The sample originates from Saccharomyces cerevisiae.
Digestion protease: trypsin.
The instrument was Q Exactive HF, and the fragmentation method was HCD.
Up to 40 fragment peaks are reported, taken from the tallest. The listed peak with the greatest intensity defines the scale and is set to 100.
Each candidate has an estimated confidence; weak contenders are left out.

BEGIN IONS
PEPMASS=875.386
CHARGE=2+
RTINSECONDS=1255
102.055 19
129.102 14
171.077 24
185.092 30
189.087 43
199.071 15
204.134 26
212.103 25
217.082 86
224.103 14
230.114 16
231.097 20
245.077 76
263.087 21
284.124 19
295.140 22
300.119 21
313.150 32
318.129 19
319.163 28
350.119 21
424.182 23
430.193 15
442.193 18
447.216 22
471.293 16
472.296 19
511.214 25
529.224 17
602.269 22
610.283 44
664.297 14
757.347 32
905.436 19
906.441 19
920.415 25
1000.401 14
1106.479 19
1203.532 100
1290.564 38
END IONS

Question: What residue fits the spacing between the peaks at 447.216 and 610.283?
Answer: Observed difference: 163.067. Matching residue: tyrosine (Y). Residue mass: 163.063.

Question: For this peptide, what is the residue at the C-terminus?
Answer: Lysine [K].

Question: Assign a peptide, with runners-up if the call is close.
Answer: AGTTESPGEYFYQDGK
Conf.: 99%
Close rivals: -

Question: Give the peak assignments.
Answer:
102.055 → E immonium
129.102 → y1-18
185.092 → int(SP)
189.087 → int(ES-28)
199.071 → int(ES-18)
204.134 → y2
212.103 → b3-18
217.082 → int(ES)
230.114 → b3
231.097 → int(TE)
284.124 → int(PGE)
300.119 → int(TES-18)
313.150 → b4-18
318.129 → int(TES)
319.163 → y3
430.193 → y4-17
442.193 → b5-18
447.216 → y4
529.224 → b6-18
602.269 → y10(2+)
610.283 → y5
757.347 → y6
920.415 → y7
1106.479 → y9
1203.532 → y10
1290.564 → y11